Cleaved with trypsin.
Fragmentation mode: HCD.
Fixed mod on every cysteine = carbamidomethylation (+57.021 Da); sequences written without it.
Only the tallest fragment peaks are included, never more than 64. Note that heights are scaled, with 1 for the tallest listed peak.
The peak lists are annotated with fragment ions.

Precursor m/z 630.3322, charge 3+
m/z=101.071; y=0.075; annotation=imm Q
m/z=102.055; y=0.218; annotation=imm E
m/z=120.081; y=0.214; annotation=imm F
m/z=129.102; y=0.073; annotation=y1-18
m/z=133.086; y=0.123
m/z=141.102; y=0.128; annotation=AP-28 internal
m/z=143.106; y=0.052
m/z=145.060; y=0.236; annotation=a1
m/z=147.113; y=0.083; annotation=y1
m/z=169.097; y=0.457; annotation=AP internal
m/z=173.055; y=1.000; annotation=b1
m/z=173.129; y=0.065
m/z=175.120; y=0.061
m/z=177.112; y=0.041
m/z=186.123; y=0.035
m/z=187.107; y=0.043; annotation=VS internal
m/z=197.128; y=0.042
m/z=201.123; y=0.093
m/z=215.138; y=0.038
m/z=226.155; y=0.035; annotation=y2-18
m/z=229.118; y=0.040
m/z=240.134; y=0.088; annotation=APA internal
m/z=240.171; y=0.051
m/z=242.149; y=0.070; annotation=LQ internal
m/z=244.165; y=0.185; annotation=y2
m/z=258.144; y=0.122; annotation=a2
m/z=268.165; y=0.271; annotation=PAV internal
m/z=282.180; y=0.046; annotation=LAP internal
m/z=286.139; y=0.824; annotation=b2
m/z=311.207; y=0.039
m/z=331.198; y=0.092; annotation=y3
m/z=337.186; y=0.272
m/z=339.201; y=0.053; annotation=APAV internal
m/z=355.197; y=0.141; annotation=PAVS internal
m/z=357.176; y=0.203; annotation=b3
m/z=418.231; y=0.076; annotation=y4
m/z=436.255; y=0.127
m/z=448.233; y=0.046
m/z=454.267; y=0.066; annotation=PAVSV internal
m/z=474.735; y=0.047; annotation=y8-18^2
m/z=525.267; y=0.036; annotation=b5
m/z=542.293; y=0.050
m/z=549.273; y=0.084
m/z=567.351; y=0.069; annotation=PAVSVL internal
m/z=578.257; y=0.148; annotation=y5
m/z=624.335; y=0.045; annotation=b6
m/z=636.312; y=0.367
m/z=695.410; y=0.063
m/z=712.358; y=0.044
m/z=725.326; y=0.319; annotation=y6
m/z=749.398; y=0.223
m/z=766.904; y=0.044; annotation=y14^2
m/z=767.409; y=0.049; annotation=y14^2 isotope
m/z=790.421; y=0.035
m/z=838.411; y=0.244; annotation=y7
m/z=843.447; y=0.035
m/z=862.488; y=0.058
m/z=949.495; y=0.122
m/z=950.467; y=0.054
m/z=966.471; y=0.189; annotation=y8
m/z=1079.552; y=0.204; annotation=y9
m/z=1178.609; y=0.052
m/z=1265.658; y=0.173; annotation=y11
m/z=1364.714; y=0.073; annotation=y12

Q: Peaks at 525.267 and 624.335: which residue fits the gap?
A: gap=99.068; residue=valine (V); residue mass=99.068

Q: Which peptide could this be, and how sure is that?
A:
* [Carbamyl]-ELAPAVSVLQLFCSSPK: 99%